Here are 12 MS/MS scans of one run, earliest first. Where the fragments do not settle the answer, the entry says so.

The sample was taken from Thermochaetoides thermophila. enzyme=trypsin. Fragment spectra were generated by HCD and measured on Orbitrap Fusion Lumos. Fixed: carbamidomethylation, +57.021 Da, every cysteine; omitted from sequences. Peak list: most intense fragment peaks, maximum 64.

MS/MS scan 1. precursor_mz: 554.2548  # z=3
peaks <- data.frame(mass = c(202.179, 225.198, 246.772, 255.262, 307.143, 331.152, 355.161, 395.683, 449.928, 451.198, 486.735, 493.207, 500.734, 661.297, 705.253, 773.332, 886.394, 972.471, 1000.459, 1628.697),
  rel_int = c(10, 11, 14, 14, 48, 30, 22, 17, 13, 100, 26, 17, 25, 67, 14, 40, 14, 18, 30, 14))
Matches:
#1 SGYDRGHQVPAADCK	fairly confident, 90%
Intensity explained: 70%; Bond coverage: 5 of 14; Precursor neutral mass: 1659.743 Da
Peak labels: 307.143: y2, 331.152: y6(2+), 355.161: internal PAAD, 451.198: b8(2+), 493.207: y4, 500.734: b9(2+), 661.297: y6, 773.332: b7, 1000.459: b9

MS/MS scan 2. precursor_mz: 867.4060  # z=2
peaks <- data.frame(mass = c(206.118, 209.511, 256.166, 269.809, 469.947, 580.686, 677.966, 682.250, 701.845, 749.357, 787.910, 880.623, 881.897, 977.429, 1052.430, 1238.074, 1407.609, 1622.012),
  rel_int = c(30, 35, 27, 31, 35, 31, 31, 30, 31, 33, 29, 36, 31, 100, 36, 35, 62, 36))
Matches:
#1 IAAATTGGNPNDTSNSSR	tentative, 60%
Precursor neutral mass: 1732.797 Da
Peak labels: 256.166: b3, 977.429: y9, 1407.609: y14

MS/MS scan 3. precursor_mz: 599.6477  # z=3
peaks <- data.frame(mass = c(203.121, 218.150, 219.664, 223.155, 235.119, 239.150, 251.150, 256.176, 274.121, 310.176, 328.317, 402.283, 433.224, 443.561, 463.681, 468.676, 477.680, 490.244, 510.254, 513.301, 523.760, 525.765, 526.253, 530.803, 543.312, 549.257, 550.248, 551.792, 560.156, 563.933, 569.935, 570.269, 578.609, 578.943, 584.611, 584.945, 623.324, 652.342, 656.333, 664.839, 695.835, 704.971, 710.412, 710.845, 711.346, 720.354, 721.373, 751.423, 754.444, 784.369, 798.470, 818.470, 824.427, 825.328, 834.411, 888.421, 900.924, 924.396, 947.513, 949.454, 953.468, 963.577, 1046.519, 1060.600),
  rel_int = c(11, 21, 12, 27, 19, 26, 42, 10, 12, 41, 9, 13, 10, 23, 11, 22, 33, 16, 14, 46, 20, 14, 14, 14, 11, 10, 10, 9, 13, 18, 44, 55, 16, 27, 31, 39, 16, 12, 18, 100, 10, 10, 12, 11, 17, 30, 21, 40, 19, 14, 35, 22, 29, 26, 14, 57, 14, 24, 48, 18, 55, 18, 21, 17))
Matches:
#1 RHSLEKPSAAPEFAEK	fairly confident, 90%
Intensity explained: 11%; Bond coverage: 5 of 15; Precursor neutral mass: 1795.921 Da
Peak labels: 523.760: y10(2+), 623.324: b5, 652.342: b12(2+), 720.354: y6, 751.423: b6, 949.454: y9, 1046.519: y10

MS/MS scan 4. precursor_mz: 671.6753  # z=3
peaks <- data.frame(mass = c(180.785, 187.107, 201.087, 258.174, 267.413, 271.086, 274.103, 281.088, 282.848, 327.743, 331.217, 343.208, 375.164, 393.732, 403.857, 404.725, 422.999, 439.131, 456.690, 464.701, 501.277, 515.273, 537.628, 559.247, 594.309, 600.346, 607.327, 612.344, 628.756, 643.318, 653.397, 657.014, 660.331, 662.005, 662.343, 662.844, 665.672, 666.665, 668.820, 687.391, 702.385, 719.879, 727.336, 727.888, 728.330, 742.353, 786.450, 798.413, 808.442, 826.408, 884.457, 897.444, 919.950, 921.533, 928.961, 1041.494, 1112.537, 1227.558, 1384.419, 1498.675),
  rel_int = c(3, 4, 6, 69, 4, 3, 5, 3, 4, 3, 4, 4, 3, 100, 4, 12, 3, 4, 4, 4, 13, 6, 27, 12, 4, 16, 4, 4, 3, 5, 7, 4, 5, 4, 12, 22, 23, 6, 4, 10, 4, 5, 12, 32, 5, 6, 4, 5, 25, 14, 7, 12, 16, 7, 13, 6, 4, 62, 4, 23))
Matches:
#1 (+42.01)-ASSDRPAVASGADVGDALRR	confident, 99%
Intensity explained: 61%; Bond coverage: 13 of 19; Precursor neutral mass: 2012.004 Da
Peak labels: 201.087: b2, 258.174: y4(2+), 331.217: y2, 393.732: y7(2+), 515.273: y10(2+), 559.247: b5, 594.309: y12(2+), 665.672: precursor-18(3+), 687.391: y6, 727.336: b7, 727.888: y15(2+), 786.450: y7, 798.413: a8, 826.408: b8, 884.457: y8-17, 897.444: b9, 919.950: b19(2+), 1041.494: b11, 1112.537: b12, 1227.558: b13, 1498.675: b16

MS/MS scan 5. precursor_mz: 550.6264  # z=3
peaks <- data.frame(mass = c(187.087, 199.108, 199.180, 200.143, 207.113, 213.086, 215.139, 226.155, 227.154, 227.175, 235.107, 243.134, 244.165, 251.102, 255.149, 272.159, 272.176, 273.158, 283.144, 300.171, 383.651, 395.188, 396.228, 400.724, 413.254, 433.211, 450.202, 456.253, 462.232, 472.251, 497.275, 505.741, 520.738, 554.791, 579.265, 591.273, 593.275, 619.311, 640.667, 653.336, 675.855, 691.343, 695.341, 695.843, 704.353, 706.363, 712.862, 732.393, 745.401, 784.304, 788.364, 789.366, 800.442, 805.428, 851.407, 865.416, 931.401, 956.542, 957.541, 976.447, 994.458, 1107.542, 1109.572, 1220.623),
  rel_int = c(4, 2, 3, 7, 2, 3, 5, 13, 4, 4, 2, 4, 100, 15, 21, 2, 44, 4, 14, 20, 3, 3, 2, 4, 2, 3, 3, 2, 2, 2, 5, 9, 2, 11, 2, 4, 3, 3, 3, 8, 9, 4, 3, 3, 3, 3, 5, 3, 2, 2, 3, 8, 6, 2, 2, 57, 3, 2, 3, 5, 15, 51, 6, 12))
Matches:
#1 WLLEPDNARVPDPK	fairly confident, 90%
Intensity explained: 39%; Bond coverage: 5 of 13; Precursor neutral mass: 1648.857 Da
Peak labels: 226.155: y2-18, 244.165: y2, 272.176: a2, 300.171: b2, 413.254: b3, 554.791: y10(2+), 619.311: y11(2+), 653.336: internal PDNARV, 675.855: y12(2+), 695.341: b12-17(2+), 695.843: b12-17(2+) isotope, 732.393: y13(2+)

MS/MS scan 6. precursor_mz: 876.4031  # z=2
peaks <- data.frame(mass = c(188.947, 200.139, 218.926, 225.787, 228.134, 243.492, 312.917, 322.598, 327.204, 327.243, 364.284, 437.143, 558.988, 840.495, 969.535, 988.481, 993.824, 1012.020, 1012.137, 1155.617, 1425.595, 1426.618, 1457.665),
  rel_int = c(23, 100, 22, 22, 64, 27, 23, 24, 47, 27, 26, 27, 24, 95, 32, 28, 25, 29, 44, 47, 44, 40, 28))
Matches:
#1 NLVSASETYMAYGMSK	tentative, 60%
Precursor neutral mass: 1750.792 Da
Peak labels: 200.139: a2, 228.134: b2, 327.204: b3, 1425.595: y13

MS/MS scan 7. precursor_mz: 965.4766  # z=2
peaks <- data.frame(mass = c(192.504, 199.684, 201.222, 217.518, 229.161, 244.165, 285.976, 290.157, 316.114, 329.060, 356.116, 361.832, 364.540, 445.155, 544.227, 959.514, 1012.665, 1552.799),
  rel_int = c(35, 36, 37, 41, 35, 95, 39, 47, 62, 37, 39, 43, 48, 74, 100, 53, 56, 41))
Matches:
#1 (+42.01)-SEGEVEVAQPQYDVLPK	fairly confident, 90%
Intensity explained: 42%; Bond coverage: 5 of 16; Precursor neutral mass: 1928.939 Da
Peak labels: 244.165: y2, 316.114: b3, 445.155: b4, 544.227: b5, 959.514: y8

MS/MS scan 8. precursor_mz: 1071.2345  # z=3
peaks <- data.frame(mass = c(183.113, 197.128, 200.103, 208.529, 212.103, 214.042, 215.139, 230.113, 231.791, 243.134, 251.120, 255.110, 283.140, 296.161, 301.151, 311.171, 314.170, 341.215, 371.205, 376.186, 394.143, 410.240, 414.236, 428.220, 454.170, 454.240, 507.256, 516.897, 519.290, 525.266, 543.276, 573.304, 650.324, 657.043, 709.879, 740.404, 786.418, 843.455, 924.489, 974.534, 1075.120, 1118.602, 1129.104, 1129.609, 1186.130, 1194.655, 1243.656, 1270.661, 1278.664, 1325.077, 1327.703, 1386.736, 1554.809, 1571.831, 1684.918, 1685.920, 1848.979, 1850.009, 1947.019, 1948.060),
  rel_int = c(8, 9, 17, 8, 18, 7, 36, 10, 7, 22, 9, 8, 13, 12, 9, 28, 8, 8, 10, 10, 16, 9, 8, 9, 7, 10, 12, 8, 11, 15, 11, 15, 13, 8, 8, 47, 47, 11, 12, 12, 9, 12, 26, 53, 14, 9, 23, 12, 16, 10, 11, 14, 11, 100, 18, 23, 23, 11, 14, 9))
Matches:
#1 EIAQTLANNPNVVYLPGGNKGANLLMSVGRT	fairly confident, 90%
Intensity explained: 65%; Bond coverage: 13 of 30; Precursor neutral mass: 3210.682 Da
Peak labels: 200.103: internal AQ, 212.103: internal NP, 215.139: a2, 230.113: internal QT, 243.134: b2, 283.140: internal AQT-18, 296.161: b3-18, 301.151: internal AQT, 311.171: internal PNV, 314.170: b3, 341.215: internal NLL, 371.205: internal NKGA, 410.240: internal PNVV, 414.236: internal IAQT, 454.240: internal PGGNK, 519.290: y5, 525.266: b5-18, 543.276: b5, 573.304: internal PNVVY, 650.324: y6, 786.418: y16(2+), 924.489: y18(2+), 1118.602: y11, 1129.104: y22(2+), 1129.609: y22(2+) isotope, 1186.130: y23(2+), 1278.664: y25(2+), 1554.809: y16-17, 1571.831: y16, 1684.918: y17, 1685.920: y17 isotope, 1947.019: y19

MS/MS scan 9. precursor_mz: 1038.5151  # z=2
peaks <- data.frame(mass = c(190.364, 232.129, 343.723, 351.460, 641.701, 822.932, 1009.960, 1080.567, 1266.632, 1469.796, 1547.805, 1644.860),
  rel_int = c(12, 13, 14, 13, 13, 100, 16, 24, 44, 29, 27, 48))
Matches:
#1 DTNTPPALADTTDNTLLFR	tentative, 60%
Precursor neutral mass: 2075.016 Da
Peak labels: 822.932: y15(2+), 1080.567: y9, 1266.632: y11, 1547.805: y14, 1644.860: y15

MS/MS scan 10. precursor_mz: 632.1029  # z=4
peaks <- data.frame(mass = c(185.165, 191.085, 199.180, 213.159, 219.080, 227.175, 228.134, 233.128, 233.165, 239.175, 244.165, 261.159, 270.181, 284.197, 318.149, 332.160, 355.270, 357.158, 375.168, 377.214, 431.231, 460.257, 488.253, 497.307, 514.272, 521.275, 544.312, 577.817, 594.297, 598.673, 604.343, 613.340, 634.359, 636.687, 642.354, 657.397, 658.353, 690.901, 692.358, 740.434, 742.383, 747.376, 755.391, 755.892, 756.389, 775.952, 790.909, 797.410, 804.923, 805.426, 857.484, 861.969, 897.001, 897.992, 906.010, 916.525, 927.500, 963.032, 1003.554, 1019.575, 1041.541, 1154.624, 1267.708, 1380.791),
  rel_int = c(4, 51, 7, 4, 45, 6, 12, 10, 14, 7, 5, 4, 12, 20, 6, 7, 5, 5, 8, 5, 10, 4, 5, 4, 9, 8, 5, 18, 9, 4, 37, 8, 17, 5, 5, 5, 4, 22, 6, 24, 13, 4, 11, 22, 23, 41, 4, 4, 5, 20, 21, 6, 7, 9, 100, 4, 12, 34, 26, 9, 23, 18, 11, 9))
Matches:
#1 SMVGLLNPYAVLLLNGKEVHTTR	confident, 99%
Intensity explained: 75%; Bond coverage: 18 of 22; Precursor neutral mass: 2524.382 Da
Peak labels: 185.165: internal VL-28, 191.085: a2, 199.180: internal LL-28, 213.159: internal VL, 219.080: b2, 227.175: internal LL, 228.134: internal LN, 270.181: internal VGL, 284.197: internal GLL, 318.149: b3, 332.160: internal PYA, 357.158: b4-18, 375.168: b4, 377.214: y3, 431.231: internal PYAV, 460.257: a5, 488.253: b5, 514.272: y4, 521.275: y9(2+), 544.312: internal PYAVL, 577.817: y10(2+), 604.343: y16(3+), 613.340: y5, 634.359: y11(2+), 642.354: y17(3+), 657.397: internal PYAVLL, 690.901: y12(2+), 740.434: y13(2+), 742.383: y6, 775.952: y14(2+), 857.484: y15(2+), 897.001: y16-18(2+), 906.010: y16(2+), 927.500: y8, 963.032: y17(2+), 1019.575: y18(2+), 1041.541: y9, 1154.624: y10, 1267.708: y11, 1380.791: y12

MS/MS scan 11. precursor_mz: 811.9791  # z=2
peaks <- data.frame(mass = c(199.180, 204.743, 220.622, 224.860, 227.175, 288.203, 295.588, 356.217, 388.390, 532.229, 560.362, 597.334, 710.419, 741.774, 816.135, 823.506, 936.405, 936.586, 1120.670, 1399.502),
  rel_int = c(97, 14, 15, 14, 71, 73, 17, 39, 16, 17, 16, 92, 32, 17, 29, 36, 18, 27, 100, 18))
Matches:
#1 LIEFPSILLPPDIR	confident, 99%
Intensity explained: 75%; Bond coverage: 8 of 13; Precursor neutral mass: 1621.944 Da
Peak labels: 199.180: a2, 227.175: b2, 288.203: y2, 356.217: b3, 597.334: y5, 710.419: y6, 823.506: y7, 936.586: y8, 1120.670: y10

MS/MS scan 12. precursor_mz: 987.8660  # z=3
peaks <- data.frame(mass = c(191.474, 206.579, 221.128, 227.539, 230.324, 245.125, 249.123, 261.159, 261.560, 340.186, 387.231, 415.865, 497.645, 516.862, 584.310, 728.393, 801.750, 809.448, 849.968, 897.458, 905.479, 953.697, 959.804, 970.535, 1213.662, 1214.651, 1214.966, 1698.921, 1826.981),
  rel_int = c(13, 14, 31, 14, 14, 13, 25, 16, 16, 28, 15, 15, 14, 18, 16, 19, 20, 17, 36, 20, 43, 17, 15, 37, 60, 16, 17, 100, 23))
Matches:
#1 TFSSLPELFIQPESLEEIEKVVSLAR	tentative, 60%
Precursor neutral mass: 2960.576 Da
Peak labels: 221.128: a2, 249.123: b2, 261.159: internal LF, 340.186: internal LPE, 728.393: internal PELFIQ, 849.968: y15(2+), 905.479: y16-17(2+), 970.535: y17(2+), 1213.662: y21(2+), 1698.921: y15, 1826.981: y16